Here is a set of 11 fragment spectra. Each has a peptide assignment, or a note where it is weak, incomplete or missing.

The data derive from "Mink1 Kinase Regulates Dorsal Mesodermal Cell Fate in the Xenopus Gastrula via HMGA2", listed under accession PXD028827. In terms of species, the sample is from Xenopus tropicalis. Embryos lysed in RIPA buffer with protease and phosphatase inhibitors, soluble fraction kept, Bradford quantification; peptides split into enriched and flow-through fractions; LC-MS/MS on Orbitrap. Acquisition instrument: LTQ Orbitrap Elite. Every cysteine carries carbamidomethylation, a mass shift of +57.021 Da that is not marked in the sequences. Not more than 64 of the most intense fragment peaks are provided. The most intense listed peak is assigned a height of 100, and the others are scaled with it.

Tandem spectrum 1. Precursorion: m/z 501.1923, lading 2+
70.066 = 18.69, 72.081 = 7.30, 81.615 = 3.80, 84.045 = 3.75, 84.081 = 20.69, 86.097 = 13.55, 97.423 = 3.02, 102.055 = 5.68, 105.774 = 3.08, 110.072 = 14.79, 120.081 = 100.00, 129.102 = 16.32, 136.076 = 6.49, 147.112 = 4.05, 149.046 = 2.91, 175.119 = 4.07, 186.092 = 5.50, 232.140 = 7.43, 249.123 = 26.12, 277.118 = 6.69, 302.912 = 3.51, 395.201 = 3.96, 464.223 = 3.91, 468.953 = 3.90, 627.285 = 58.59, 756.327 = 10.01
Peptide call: FEYS(+79.97)YGR
Match probability: 0.99
Runners-up: none
Marked peaks: {"imm(E-H2O)": 84.045, "imm(E)": 102.055, "imm(F)": 120.081, "imm(Y)": 136.076, "y1": 175.119, "y2": 232.140, "a2": 249.123, "b2": 277.118, "y3": 395.201, "y4-H3PO4": 464.223, "y5-H3PO4": 627.285, "y6-H3PO4": 756.327}

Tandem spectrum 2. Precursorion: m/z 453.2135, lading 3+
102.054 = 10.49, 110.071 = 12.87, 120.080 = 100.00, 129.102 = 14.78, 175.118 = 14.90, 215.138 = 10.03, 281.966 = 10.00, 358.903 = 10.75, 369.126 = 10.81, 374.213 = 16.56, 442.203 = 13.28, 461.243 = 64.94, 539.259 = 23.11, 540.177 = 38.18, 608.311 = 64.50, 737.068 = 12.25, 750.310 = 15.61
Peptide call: TRS(+79.97)DPLFSAQR
Match probability: 0.70
Runners-up: T(+79.97)RSDPLFSAQR - 0.30
Positional isomers that this scan does not fully resolve.
Marked peaks (top candidate): {"imm(F)": 120.080, "y1": 175.118, "y3": 374.213, "b4-H3PO4": 442.203, "y4": 461.243, "b5-H3PO4": 539.259, "b4": 540.177, "y5": 608.311, "b6": 750.310}

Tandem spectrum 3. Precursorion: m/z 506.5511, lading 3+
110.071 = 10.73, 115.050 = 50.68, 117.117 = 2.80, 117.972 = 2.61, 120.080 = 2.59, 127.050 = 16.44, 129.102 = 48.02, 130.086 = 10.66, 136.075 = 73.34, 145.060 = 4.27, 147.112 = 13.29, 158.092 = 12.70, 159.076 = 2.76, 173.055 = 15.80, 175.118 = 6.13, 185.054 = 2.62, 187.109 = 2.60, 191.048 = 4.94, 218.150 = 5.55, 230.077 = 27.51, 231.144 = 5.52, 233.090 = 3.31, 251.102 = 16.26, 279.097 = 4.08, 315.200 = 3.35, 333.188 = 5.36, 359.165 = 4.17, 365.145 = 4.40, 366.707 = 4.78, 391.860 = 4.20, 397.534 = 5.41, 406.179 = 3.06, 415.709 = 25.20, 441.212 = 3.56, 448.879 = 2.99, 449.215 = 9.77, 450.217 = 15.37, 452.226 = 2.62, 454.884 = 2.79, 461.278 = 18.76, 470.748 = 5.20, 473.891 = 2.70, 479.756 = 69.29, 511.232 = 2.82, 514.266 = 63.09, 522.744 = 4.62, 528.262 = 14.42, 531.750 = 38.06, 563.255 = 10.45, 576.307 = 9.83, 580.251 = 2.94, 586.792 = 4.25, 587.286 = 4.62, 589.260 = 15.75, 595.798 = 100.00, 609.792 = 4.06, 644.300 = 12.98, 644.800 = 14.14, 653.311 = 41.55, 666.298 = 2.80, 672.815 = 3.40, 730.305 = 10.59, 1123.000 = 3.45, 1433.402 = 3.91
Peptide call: GGDYS(+79.97)PERDTGRK
Match probability: 0.99
Runners-up: none
Marked peaks: {"b2": 115.050, "y1-H2O": 129.102, "y1-NH3": 130.086, "imm(Y)": 136.075, "int. GD-CO": 145.060, "y1": 147.112, "int. TG": 159.076, "int. GD": 173.055, "b3": 230.077, "y4++": 231.144, "int. DY-CO": 251.102, "int. DY": 279.097, "y6++": 366.707, "y4": 461.278, "y8-H2O++": 470.748, "parent-H3PO4+++": 473.891, "y8++": 479.756, "y9-H3PO4++": 514.266, "y9++": 563.255, "y5": 576.307, "y10-H3PO4++": 595.798, "y11-H3PO4++": 653.311}

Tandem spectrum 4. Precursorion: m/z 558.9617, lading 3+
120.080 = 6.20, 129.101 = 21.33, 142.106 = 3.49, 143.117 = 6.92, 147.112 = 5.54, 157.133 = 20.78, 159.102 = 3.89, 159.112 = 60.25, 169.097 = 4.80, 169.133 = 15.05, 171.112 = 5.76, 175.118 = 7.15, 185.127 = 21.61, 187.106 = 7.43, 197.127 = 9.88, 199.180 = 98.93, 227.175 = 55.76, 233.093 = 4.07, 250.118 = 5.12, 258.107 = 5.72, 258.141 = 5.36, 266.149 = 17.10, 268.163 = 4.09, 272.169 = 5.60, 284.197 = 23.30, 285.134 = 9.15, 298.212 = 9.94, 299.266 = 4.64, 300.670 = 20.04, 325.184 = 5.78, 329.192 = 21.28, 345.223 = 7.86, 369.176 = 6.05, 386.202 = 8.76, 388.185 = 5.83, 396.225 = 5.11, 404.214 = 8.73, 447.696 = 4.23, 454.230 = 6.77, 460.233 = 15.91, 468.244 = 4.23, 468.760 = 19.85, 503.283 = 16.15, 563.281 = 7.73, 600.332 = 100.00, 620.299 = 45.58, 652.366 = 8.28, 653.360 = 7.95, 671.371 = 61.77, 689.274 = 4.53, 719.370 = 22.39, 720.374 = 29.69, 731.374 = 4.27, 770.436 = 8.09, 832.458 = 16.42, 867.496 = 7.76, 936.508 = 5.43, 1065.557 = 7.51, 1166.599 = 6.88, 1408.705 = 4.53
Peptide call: LLALTES(+79.97)PVAPVQEK
Match probability: 0.98
Runners-up: none
Marked peaks: {"y1-H2O": 129.101, "int. VA-CO": 143.117, "y1": 147.112, "int. LA-CO": 157.133, "int. AP": 169.097, "int. PV-CO": 169.133, "int. VA": 171.112, "int. LA": 185.127, "int. PV": 197.127, "a2": 199.180, "b2": 227.175, "int. QE": 258.107, "y2-H2O": 258.141, "int. PVA": 268.163, "b3": 298.212, "y5++": 300.670, "int. PVQ": 325.184, "y3-H2O": 386.202, "int. APVQ": 396.225, "y3": 404.214, "int. PVQE": 454.230, "y9-H3PO4++": 468.760, "y4": 503.283, "y5": 600.332, "y6-H2O": 653.360, "y6": 671.371, "y7": 770.436, "y8": 867.496, "y9-H3PO4": 936.508, "y10-H3PO4": 1065.557, "y11-H3PO4": 1166.599}

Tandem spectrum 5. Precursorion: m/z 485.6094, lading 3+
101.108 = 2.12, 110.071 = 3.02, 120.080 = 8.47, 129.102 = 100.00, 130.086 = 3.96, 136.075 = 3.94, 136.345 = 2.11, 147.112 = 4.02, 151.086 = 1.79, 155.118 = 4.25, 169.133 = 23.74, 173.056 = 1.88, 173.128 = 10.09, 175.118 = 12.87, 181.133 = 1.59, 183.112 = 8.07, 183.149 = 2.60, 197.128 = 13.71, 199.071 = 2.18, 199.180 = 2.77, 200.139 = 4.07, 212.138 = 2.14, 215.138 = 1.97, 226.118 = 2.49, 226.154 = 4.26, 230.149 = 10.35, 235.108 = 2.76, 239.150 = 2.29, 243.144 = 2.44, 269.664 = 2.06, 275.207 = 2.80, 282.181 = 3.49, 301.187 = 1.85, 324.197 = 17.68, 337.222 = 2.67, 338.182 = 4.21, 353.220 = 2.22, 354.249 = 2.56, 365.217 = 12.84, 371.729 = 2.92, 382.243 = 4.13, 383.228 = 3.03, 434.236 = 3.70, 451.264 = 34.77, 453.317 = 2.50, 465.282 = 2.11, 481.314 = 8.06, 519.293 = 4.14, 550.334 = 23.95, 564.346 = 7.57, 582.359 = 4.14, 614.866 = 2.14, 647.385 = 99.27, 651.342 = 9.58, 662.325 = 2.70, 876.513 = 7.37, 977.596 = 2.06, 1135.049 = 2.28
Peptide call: KAS(+79.97)IVTKPVLYR
Match probability: 0.98
Runners-up: none
Marked peaks: {"a1": 101.108, "imm(Y)": 136.075, "int. PV-CO": 169.133, "y1": 175.118, "b2-NH3": 183.112, "int. PV": 197.128, "b2": 200.139, "int. TK-H2O": 212.138, "int. KP": 226.154, "int. TK": 230.149, "y5++": 324.197, "y2": 338.182, "b4-H3PO4": 382.243, "y3-NH3": 434.236, "y3": 451.264, "b5-H3PO4": 481.314, "y4": 550.334, "b6-H3PO4": 582.359, "y11-H3PO4++": 614.866, "y5": 647.385, "b6-H2O": 662.325}

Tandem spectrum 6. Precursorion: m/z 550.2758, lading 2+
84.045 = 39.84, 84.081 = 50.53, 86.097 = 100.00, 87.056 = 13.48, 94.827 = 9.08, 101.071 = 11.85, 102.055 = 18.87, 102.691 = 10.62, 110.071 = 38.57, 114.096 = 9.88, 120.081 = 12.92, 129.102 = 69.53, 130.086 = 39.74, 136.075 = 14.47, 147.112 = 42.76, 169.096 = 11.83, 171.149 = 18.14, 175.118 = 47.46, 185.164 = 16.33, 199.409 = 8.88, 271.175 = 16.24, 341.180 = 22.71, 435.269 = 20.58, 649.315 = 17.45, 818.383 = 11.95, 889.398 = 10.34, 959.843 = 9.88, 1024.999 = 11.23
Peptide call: unidentified

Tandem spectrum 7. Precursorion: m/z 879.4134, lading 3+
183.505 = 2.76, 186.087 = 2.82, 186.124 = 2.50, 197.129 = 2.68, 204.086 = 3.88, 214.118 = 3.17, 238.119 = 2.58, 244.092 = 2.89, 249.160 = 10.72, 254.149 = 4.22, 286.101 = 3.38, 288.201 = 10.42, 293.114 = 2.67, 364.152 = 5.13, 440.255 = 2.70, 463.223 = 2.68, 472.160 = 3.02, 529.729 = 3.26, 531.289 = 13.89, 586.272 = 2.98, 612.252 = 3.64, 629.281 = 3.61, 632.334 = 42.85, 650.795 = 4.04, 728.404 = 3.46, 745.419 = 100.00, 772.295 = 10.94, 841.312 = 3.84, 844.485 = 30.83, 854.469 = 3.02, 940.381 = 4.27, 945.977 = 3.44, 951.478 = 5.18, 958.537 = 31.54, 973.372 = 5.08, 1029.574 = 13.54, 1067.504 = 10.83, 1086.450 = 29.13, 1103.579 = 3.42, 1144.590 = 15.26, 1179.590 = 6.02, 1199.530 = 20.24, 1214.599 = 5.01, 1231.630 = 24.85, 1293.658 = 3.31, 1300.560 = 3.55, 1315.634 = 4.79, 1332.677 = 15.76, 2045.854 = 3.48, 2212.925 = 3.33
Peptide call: none found

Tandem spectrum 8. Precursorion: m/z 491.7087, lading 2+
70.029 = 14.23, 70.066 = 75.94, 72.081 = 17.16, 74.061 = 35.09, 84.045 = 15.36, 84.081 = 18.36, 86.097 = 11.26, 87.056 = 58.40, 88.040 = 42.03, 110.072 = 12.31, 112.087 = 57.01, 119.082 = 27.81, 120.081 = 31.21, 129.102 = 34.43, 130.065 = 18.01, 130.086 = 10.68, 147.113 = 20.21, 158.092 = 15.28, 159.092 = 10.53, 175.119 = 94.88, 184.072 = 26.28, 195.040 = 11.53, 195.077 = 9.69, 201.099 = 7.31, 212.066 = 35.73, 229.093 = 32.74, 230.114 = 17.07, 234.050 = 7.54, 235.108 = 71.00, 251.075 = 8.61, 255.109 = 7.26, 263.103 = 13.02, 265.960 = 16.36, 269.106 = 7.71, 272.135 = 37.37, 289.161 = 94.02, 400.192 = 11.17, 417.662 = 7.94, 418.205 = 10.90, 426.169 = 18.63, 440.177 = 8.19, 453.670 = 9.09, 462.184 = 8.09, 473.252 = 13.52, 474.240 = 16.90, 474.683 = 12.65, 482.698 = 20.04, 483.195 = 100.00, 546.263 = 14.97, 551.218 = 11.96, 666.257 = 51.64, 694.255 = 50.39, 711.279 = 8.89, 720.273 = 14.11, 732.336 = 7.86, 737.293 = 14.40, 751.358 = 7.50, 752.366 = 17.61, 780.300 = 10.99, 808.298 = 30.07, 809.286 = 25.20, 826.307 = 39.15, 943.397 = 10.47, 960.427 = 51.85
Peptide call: not identified

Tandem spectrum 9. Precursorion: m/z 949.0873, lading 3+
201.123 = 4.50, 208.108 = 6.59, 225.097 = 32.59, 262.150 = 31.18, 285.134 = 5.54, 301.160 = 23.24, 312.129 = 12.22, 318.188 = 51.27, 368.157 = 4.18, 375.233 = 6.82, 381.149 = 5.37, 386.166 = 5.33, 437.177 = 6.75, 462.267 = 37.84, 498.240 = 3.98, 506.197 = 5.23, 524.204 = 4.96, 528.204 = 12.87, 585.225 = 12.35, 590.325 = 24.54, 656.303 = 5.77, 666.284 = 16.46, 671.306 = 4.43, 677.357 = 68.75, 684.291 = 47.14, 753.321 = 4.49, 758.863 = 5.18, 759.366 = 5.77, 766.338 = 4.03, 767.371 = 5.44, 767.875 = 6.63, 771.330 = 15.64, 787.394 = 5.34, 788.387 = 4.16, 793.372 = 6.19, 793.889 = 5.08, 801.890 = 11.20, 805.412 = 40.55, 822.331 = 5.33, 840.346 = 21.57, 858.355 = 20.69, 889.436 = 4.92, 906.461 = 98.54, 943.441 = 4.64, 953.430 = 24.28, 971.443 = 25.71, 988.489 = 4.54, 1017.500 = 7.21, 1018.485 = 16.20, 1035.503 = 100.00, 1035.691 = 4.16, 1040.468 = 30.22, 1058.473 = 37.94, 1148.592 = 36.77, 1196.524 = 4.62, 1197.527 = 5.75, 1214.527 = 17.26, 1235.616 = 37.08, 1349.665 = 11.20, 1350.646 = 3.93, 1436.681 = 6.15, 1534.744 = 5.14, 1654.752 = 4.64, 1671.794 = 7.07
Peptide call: SHSSEGVSSLSSS(+79.97)PSNSLETQSQSLSR
Match probability: 0.90
Runners-up: SHSSEGVSSLSS(+79.97)SPSNSLETQSQSLSR - 0.05
Positional isomers that this scan does not fully resolve.
Marked peaks (top candidate): {"int. SL": 201.123, "b2": 225.097, "y2": 262.150, "b3": 312.129, "y3": 375.233, "b4-H2O": 381.149, "b8++": 386.166, "y4": 462.267, "b5": 528.204, "b6": 585.225, "y5": 590.325, "a7": 656.303, "b7-H2O": 666.284, "y6": 677.357, "b7": 684.291, "b8-H2O": 753.321, "y14-NH3++": 758.863, "y14-NH3++ iso1": 759.366, "y14++": 767.371, "y14++ iso1": 767.875, "b8": 771.330, "y7-H2O": 787.394, "y7-NH3": 788.387, "y15-H3PO4++": 801.890, "y7": 805.412, "b9-H2O": 840.346, "b9": 858.355, "y8-NH3": 889.436, "y8": 906.461, "a10": 943.441, "b10-H2O": 953.430, "b10": 971.443, "y9-H2O": 1017.500, "y9-NH3": 1018.485, "y9": 1035.503, "b11-H2O": 1040.468, "b11": 1058.473, "y10": 1148.592, "b13-H3PO4": 1214.527, "y11": 1235.616, "y12": 1349.665, "y13": 1436.681}

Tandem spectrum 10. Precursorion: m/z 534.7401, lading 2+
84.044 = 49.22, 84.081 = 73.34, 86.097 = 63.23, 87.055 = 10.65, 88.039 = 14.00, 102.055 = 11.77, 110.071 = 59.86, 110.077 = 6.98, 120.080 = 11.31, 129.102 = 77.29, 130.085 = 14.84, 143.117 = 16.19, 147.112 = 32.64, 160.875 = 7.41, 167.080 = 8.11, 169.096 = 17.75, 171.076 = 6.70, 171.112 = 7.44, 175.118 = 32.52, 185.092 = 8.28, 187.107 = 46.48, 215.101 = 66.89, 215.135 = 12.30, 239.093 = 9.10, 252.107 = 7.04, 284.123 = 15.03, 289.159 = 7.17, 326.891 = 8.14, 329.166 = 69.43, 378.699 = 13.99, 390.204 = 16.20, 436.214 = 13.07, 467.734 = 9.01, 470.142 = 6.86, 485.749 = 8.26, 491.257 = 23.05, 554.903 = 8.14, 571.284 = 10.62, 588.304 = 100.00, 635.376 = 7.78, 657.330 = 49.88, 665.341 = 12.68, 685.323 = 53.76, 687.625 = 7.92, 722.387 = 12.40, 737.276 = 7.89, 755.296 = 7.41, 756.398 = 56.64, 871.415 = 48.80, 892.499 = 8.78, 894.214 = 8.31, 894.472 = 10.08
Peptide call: VDVS(+79.97)PTSQR
Match probability: 0.99
Runners-up: none
Marked peaks: {"imm(Q-NH3)": 84.044, "imm(D)": 88.039, "y1": 175.118, "a2": 187.107, "b2": 215.101, "y6-H3PO4++": 329.166, "y7-H3PO4++": 378.699, "y3": 390.204, "y8-H3PO4++": 436.214, "parent-H3PO4++": 485.749, "y4": 491.257, "y5-NH3": 571.284, "y5": 588.304, "y6-H3PO4": 657.330, "y6-H2O": 737.276, "y6": 755.296, "y7-H3PO4": 756.398, "y8-H3PO4": 871.415}

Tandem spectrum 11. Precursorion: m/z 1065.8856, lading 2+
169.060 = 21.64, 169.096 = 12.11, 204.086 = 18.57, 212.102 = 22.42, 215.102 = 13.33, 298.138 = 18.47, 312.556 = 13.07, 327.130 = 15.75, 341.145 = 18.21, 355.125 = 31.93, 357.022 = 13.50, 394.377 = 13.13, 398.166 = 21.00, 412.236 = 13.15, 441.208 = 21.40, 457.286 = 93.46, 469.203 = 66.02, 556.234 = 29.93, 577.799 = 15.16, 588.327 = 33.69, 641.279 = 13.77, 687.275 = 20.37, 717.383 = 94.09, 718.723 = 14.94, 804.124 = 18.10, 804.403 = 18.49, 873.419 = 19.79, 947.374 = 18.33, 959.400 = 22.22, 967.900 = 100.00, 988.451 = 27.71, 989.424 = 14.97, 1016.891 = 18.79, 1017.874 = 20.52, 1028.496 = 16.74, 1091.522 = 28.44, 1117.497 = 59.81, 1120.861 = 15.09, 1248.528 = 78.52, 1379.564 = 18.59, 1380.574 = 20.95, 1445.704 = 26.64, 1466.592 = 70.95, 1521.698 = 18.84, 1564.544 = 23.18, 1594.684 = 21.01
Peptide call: AS(+79.97)AEGASMMEDS(+79.97)SEMGPRK
Match probability: 0.90
Runners-up: AS(+79.97)AEGASMMEDSS(+79.97)EMGPRK - 0.10
Positional isomers that this scan does not fully resolve.
Marked peaks (top candidate): {"b3-H3PO4": 212.102, "b4-H3PO4": 341.145, "b5-H3PO4": 398.166, "y4": 457.286, "b6-H3PO4": 469.203, "b7-H3PO4": 556.234, "y5": 588.327, "b8-H3PO4": 687.275, "y6": 717.383, "y7": 804.403, "y8-H3PO4": 873.419, "b10-H3PO4": 947.374, "y9-H3PO4": 988.451, "parent-H3PO4++": 1016.891, "y10-H3PO4": 1117.497, "y11-H3PO4": 1248.528, "y12-H3PO4": 1379.564, "y12-H3PO4 iso1": 1380.574, "y13-H3PO4": 1466.592, "y13": 1564.544, "y15-H3PO4": 1594.684}